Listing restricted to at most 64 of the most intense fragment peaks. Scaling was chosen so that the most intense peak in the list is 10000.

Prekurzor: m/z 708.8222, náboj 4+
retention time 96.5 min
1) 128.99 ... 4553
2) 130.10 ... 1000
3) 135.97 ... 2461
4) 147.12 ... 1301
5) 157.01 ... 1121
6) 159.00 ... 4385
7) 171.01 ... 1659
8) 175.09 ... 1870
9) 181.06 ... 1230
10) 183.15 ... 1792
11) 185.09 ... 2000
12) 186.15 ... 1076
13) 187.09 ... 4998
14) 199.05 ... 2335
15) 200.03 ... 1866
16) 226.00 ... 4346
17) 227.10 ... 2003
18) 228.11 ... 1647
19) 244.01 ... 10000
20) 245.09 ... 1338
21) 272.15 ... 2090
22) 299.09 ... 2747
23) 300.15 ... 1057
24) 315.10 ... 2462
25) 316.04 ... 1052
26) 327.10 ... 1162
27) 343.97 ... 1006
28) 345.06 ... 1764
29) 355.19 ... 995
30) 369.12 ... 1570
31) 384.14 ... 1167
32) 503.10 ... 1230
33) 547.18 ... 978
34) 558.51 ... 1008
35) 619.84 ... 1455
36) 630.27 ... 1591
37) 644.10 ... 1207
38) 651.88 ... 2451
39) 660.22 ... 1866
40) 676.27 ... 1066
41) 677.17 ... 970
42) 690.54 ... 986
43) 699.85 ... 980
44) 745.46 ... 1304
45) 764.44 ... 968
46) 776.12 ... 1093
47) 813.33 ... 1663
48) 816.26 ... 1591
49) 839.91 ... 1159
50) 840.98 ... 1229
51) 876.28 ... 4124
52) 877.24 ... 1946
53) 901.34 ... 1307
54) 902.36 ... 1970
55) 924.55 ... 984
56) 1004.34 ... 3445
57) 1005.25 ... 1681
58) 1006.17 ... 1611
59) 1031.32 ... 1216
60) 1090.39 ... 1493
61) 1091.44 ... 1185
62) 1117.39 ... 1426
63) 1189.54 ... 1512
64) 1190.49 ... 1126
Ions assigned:
y1: 147.12
y4: 503.10
b2: 187.09
b4: 315.10
b7: 676.27
y1-H2O: 128.99
y3-NH3: 355.19
a2: 159.00
b3-H2O or y2-H2O: 226.00
y2 or b3: 244.01
Imm-Y: 135.97
Suggested sequence: DAGAPTYM(+15.99)YEFQYRPSFSSDMKPK, very likely, 85%; DAGAPTYMYEFQYRPSFSSDM(+15.99)KPK, long shot, 5%
The peaks do not settle the modification site.
Mods: oxidation on M8
Chemical formula: C127H182N30O40S2
Source protein: Liver carboxylesterase 1 (CES1, P23141)
Protein positions: 439-462
Species: Homo sapiens
Residues whose order the peaks leave open: D1-A2, G3-A4, P5-Y7, M8-D20, M21-P23

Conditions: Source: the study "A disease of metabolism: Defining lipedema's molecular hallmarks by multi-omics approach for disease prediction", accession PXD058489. Sampled organism(s): Homo sapiens. Conditions of this sample: run type: fraction series; material: subcutaneous adipose tissue; fraction: gel slice 1. Digestion enzyme: trypsin. Data were collected on Orbitrap Fusion Lumos. Fragment tolerance: 0.5 m/z.